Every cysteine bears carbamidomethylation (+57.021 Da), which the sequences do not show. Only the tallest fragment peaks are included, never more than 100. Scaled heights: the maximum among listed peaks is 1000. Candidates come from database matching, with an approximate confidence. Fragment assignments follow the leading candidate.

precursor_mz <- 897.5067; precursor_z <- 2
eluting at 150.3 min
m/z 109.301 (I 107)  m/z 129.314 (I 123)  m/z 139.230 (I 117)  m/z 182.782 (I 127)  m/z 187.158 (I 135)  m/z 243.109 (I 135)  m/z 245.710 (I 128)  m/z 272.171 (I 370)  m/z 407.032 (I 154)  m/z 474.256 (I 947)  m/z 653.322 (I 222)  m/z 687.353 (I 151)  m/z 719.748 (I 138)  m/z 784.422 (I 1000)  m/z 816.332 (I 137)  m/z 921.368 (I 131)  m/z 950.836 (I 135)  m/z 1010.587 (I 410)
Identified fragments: QN internal = 243.109, y4+ = 474.256, b6-H2O+ = 653.322, b7+ = 784.422, b9+ = 1010.587
Best hit: ISVEQNLILPNVPTEK (tentative, 60%)
Neutral mass: 1792.999 Da

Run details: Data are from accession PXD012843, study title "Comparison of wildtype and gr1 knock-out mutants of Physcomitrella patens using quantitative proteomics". Sample source (organism): Physcomitrium patens. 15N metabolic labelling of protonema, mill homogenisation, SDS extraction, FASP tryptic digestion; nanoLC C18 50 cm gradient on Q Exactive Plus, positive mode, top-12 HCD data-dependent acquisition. Conditions of this sample: material: protonema; treatment: low light; mixed genotypes: wild type background (plastid roGFP2 sensor line) and gr1 knockout. The proteins underwent trypsin digestion. The technique used to fragment the peptides was HCD.